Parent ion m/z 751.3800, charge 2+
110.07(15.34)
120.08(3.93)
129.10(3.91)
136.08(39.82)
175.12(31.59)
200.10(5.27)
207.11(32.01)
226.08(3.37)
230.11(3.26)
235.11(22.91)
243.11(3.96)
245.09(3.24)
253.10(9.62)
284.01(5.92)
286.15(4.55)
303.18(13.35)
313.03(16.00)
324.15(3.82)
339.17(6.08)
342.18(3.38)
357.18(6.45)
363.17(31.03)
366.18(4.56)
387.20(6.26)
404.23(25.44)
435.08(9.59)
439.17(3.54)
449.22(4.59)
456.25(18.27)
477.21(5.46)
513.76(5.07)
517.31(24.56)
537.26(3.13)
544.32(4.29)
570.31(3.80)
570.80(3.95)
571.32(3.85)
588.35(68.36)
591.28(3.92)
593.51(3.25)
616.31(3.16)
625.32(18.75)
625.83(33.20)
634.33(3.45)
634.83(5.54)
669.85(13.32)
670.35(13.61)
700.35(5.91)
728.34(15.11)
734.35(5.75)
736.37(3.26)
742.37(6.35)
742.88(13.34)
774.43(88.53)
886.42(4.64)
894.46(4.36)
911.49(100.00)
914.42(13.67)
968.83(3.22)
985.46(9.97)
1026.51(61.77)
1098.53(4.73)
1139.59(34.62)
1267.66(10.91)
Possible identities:
  YAQLDHWALTQR - 99%
Molecular formula: C68H100N20O19; Monoisotopic mass: 1500.7474 Da; Matched intensity: 88%; Cleavages seen: 11 of 11; From protein: Leukocyte-associated immunoglobulin-like receptor 1 (LAIR1, Q6GTX8); Protein positions: 251-262; Observed mass: 1500.745 Da; Residues the ladder does not order: none
Fragment assignments:
175.12 y1
303.18 y2
404.23 y3
517.31 y4
588.35 y5
774.43 y6
911.49 y7
456.25 y7 2+
1026.51 y8
513.76 y8 2+
1139.59 y9
570.31 y9 2+
1267.66 y10
634.33 y10 2+
669.85 y11 2+
235.11 b2
363.17 b3
591.28 b5
728.34 b6
914.42 b7
985.46 b8
1098.53 b9
286.15 y2-NH3
387.20 y3-NH3
571.32 y5-NH3
894.46 y7-NH3
625.32 y10-H2O 2+
625.83 y10-NH3 2+
207.11 a2
700.35 a6
886.42 a7
742.37 p-H2O 2+
200.10 internal AQ
230.11 internal TQ
253.10 internal DH
324.15 internal HW
357.18 internal QLD
366.18 internal LDH
439.17 internal DHW
110.07 imm(H)
136.08 imm(Y)
670.35 y11 2+ isotope

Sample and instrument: The sample analysed here came from Homo sapiens. Fragmentation | HCD.